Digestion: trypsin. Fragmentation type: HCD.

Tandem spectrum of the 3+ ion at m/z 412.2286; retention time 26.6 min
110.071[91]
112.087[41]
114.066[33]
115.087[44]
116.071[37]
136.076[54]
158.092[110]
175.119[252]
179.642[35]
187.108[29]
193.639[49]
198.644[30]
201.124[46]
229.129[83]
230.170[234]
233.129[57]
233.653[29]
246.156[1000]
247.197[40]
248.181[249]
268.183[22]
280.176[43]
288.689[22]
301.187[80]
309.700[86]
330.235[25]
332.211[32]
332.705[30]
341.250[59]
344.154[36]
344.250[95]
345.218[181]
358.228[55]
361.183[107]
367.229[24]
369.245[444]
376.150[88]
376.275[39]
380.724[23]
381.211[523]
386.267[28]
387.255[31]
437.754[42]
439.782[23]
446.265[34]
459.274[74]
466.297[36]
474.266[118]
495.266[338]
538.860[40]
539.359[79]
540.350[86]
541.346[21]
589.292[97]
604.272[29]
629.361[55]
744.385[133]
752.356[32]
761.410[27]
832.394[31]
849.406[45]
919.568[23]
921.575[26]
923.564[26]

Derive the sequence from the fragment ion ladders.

Charge 3+ and m/z 412.2286 put the neutral mass of the precursor at 1233.664 Da.

y series, reading in from the C-terminus, initial value water plus a proton (19.018):
y1 175.119: +156.101 = R
y2 246.156: +71.037 = A
y3 361.183: +115.027 = D
y4 474.266: +113.083 = L/I
y5 589.292: +115.026 = D
y6 752.356: +163.064 = Y
y7 849.406: +97.050 = P
From the last y ion to the whole peptide (MH+): 385.27 = R with the terminal +229.16

Starting from a proton (1.007), the b series reads from the N-terminus:
b1 386.267: +385.260 = R with the terminal +229.16
b? 761.410: +375.143 = an unresolved gap

So the match is [TMT6plex]-RPYDLDAR, and its mass works out to 1233.667 Da. These steps cannot tell L from I.

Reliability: almost certain, 99%
Fragment assignments:
246.156	y2
381.211	b4(2+)
495.266	b6(2+)
175.119	y1
230.170	cleaved tag
744.385	b4-17
474.266	y4
158.092	y1-17
361.183	y3
589.292	y5
376.150	internal-PYD
229.129	y2-17
629.361	b3-17
136.076	imm(Y)
193.639	b1(2+)
849.406	y7
437.754	b5(2+)
112.087	imm(R-17)
344.154	y3-17
466.297	b2-17
752.356	y6
233.653	b2-17(2+)
386.267	b1
761.410	b4